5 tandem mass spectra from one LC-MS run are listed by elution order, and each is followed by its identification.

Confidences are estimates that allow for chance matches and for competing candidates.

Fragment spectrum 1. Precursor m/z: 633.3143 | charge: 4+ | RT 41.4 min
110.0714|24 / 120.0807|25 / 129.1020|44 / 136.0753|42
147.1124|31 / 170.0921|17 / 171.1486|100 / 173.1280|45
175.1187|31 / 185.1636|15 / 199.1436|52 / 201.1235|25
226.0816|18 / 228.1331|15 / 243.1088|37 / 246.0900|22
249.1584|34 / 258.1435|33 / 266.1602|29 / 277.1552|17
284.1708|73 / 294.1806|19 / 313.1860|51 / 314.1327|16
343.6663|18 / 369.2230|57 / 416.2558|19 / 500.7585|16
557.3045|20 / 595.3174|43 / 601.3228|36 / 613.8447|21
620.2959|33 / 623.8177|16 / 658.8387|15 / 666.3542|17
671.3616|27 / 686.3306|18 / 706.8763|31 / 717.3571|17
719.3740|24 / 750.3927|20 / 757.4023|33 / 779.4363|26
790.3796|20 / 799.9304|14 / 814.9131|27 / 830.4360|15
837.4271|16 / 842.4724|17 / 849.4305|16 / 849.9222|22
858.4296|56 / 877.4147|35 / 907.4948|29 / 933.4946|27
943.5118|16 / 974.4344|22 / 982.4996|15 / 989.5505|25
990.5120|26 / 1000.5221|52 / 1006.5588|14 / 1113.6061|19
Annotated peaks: {"147.1124": "y1", "284.1708": "y2", "595.3174": "y5", "1000.5221": "y9", "500.7585": "y9(2+)", "1113.6061": "y10", "557.3045": "y10(2+)", "613.8447": "y11(2+)", "671.3616": "y12(2+)", "706.8763": "y13(2+)", "757.4023": "y14(2+)", "814.9131": "y15(2+)", "858.4296": "y16(2+)", "199.1436": "b2", "313.1860": "b3", "686.3306": "b6", "129.1020": "y1-18", "266.1602": "y2-18", "982.4996": "y9-18", "849.4305": "y16-18(2+)", "849.9222": "y16-17(2+)", "171.1486": "a2", "228.1331": "int LGG", "243.1088": "int NQ", "246.0900": "int NM", "110.0714": "immonium H", "136.0753": "immonium Y"}
Match: VVNMNQQSDTADLLGGYKPVDHK via the M+1 peak - good

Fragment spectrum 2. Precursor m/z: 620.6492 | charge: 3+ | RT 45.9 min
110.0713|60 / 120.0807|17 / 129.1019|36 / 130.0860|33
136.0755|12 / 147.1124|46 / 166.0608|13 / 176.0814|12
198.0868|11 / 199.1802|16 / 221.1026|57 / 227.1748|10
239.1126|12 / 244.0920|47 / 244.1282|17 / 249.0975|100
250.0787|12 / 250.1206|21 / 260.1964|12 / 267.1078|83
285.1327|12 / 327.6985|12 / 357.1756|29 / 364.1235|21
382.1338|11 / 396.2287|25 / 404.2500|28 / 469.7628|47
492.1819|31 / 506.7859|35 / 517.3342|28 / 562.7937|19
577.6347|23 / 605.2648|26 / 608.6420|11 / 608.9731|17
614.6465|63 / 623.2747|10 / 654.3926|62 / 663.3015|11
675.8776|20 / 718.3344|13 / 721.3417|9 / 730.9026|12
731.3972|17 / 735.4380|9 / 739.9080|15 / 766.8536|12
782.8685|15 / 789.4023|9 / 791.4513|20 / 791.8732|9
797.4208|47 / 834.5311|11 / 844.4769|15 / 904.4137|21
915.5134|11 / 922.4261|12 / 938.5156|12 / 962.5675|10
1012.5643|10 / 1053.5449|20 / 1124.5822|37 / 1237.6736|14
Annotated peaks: {"147.1124": "y1", "260.1964": "y2", "404.2500": "y4", "517.3342": "y5", "654.3926": "y6", "327.6985": "y6(2+)", "791.4513": "y7", "396.2287": "y7(2+)", "938.5156": "y8", "469.7628": "y8(2+)", "1053.5449": "y9", "1124.5822": "y10", "562.7937": "y10(2+)", "1237.6736": "y11", "675.8776": "y12(2+)", "739.9080": "y13(2+)", "797.4208": "y14(2+)", "577.6347": "y15(3+)", "267.1078": "b2", "382.1338": "b3", "623.2747": "b5", "922.4261": "b8", "129.1019": "y1-18", "130.0860": "y1-17", "730.9026": "y13-18(2+)", "731.3972": "y13-17(2+)", "249.0975": "b2-18", "364.1235": "b3-18", "492.1819": "b4-18", "605.2648": "b5-18", "904.4137": "b8-18", "663.3015": "b11-18(2+)", "791.8732": "b14-18(2+)", "239.1126": "a2", "614.6465": "precursor-18(3+)", "199.1802": "int LL-28", "227.1748": "int LL", "244.0920": "int N[Deamidated]Q", "285.1327": "int FH", "357.1756": "int N[Deamidated]QL", "110.0713": "immonium H", "120.0807": "immonium F"}
Match: EHN[Deamidated]QLLADFHHIGSIK - firm

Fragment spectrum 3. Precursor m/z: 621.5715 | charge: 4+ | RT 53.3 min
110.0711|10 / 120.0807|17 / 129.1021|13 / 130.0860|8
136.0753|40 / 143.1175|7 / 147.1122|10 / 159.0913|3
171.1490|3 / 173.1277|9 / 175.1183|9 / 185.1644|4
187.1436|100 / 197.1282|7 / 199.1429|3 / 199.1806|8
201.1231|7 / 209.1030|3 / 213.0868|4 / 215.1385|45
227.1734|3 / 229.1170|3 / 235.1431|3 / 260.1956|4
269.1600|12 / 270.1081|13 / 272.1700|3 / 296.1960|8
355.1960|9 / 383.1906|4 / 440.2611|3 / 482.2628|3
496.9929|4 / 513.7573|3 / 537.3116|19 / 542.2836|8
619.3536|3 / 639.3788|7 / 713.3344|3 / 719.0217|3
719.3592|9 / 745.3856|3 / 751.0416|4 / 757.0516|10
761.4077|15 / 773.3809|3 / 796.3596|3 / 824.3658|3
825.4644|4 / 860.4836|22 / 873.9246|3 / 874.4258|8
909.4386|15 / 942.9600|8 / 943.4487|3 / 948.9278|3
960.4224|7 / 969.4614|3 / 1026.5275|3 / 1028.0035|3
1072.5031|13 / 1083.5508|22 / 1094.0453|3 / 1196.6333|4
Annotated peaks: {"147.1122": "y1", "260.1956": "y2", "187.1436": "y3(2+)", "639.3788": "y5", "825.4644": "y6", "1026.5275": "y8", "1083.5508": "y9", "542.2836": "y9(2+)", "1196.6333": "y10", "873.9246": "y15(2+)", "719.0217": "y19(3+)", "215.1385": "b2", "129.1021": "y1-18", "130.0860": "y1-17", "969.4614": "y17-17(2+)", "197.1282": "b2-18", "173.1277": "int TV-28", "199.1806": "int LI-28", "201.1231": "int TV", "209.1030": "int AH", "227.1734": "int LI", "110.0711": "immonium H", "136.0753": "immonium Y", "159.0913": "immonium W", "719.3592": "y19(3+) 13C", "874.4258": "y15(2+) 13C"}
Match: TLITVAHTDGNYLGNSWHEILK via the M+1 peak - good

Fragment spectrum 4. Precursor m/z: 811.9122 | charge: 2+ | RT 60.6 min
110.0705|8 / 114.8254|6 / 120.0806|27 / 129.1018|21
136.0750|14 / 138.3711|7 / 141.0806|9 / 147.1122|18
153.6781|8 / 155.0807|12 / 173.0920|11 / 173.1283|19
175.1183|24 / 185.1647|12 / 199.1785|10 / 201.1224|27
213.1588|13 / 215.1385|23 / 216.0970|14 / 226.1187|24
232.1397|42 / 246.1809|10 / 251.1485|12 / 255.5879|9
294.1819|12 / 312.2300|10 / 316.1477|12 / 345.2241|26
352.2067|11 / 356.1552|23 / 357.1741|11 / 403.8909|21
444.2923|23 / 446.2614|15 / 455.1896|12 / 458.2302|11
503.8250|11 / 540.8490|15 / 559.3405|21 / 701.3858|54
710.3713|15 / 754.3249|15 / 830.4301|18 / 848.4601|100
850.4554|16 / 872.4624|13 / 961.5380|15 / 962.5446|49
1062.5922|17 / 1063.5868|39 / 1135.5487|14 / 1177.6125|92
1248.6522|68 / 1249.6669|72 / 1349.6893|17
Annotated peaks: {"175.1183": "y1", "232.1397": "y2", "345.2241": "y3", "444.2923": "y4", "701.3858": "y6", "848.4601": "y7", "961.5380": "y8", "1062.5922": "y9", "1177.6125": "y10", "1248.6522": "y11", "1349.6893": "y12", "356.1552": "b4-18", "155.0807": "int TA-18", "173.0920": "int TA", "185.1647": "int VL-28", "213.1588": "int VL", "215.1385": "int TL", "216.0970": "int NT", "357.1741": "int QEV", "120.0806": "immonium F", "962.5446": "y8 13C", "1063.5868": "y9 13C"}
Match: ASNTADTLFQEVLGR via the M+1 peak - good

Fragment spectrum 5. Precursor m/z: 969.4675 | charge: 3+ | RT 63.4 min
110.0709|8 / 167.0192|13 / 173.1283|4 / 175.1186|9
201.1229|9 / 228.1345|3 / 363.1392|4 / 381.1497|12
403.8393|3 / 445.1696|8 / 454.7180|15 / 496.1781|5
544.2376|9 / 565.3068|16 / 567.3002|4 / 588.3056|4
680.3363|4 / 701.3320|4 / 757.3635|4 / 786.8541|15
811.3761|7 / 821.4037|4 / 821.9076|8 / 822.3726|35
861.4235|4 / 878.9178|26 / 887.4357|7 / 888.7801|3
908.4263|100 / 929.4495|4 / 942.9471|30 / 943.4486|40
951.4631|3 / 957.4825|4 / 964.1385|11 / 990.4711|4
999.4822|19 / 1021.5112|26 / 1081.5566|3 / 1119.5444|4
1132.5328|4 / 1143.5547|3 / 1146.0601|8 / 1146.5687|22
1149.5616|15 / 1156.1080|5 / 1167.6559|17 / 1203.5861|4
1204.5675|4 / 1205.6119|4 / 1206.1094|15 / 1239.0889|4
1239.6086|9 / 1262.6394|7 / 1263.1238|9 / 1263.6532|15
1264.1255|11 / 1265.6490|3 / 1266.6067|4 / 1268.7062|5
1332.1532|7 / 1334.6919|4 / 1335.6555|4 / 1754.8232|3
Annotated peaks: {"175.1186": "y1", "565.3068": "y4", "680.3363": "y5", "811.3761": "y6", "908.4263": "y7", "454.7180": "y7(2+)", "1021.5112": "y8", "1149.5616": "y9", "1262.6394": "y10", "1081.5566": "y18(2+)", "1205.6119": "y20(2+)", "1263.1238": "y21(2+)", "381.1497": "b3", "496.1781": "b4", "786.8541": "b13(2+)", "822.3726": "b14(2+)", "878.9178": "b15(2+)", "942.9471": "b16(2+)", "999.4822": "b17(2+)", "1132.5328": "y9-17", "1146.5687": "y19-17(2+)", "363.1392": "b3-18", "990.4711": "b17-18(2+)", "228.1345": "int VQ", "110.0709": "immonium H", "943.4486": "b16(2+) 13C", "1206.1094": "y20(2+) 13C", "1263.6532": "y10 13C"}
Match: DQHDTFFLRDPAEALQLPMDYVQR via the M+1 peak - good

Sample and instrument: Sample from Homo sapiens. Digestion enzyme: trypsin. Fragmentation | HCD.